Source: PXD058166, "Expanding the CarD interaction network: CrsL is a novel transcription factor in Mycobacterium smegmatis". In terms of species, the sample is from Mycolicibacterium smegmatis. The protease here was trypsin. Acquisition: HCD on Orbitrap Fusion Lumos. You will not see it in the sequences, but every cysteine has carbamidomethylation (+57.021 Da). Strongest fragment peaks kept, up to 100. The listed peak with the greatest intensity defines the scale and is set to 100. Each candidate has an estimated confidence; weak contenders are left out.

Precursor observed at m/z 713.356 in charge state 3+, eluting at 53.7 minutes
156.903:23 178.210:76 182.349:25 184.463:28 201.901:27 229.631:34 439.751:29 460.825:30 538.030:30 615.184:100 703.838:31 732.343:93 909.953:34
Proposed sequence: YGVELIGADFEAIQRGEDR (confidence 0.60) / anything else (confidence 0.40)
Measured neutral mass: 2137.046 Da
Assignments: 703.838: y12^2, 732.343: y13^2, 909.953: y16^2